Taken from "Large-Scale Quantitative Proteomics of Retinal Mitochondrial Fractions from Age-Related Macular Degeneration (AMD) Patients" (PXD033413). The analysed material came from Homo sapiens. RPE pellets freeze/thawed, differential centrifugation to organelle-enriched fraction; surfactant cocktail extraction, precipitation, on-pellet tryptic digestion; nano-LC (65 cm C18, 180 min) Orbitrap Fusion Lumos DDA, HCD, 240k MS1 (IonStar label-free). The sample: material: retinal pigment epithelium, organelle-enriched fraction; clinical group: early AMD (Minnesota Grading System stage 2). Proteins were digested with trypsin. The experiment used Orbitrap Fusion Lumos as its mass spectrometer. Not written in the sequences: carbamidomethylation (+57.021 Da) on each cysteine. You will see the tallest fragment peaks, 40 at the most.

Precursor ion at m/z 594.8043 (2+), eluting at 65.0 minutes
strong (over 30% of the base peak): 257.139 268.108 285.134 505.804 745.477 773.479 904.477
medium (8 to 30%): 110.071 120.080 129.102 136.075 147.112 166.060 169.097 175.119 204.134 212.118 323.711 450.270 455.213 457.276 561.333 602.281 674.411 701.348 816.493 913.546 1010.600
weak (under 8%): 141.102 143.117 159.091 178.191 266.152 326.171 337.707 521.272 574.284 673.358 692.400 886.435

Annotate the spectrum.
ion	m/z
immonium H	110.071
immonium F	120.080
y1-H2O	129.102
y1	147.112
y2	204.134
a2	257.139
b2	285.134
int. PDL	326.171
y4	450.270
int. PDLE	455.213
y9^2	521.272
int. PDLEF	602.281
y6	692.400
int. PDLEFV	701.348
y8	904.477

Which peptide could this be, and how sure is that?
1. FHPDLEFVGK	very high, 99%

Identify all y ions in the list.
y1, y2, y4, y6, y8 and y9.